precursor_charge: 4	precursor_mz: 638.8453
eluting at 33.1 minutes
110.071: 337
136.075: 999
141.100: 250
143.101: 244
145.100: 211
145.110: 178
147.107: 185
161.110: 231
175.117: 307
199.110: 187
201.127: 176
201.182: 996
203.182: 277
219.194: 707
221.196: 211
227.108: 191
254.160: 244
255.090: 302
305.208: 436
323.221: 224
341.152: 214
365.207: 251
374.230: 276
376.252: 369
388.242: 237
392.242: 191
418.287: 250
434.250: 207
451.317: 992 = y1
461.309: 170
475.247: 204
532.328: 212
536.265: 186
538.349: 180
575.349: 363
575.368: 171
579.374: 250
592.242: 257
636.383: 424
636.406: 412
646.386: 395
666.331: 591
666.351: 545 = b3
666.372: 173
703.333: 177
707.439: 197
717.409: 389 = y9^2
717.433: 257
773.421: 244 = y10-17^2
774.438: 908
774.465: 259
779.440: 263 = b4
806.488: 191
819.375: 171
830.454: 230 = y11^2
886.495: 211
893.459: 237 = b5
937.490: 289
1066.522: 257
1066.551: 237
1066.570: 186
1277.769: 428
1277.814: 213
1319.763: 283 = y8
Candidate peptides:
* (itraq8)-TMEINPENPIMEELRK(itraq8) - 90%
Elemental formula: C96[13C]14H186N28[15N]2O34S2 | Theoretical neutral mass: 2551.3600 Da | Precursor error: -3.1 ppm | Explained intensity: 16% | Bonds covered: 6 of 15 | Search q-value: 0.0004 | Precursor neutral mass: 2551.352 Da | Residues whose order the peaks leave open: T1-E3, P6-E7, P9-R15

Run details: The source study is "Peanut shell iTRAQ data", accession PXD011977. The sample was obtained from Arachis hypogaea. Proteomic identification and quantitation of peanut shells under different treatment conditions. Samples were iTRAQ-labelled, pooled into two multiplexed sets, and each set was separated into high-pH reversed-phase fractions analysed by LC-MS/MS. The sample: run type: fraction series; material: shell; extract: high-pH reversed-phase peptide fraction; itraq channels: mixed treatment conditions. The digesting enzyme was trypsin. Spectra from TripleTOF 5600.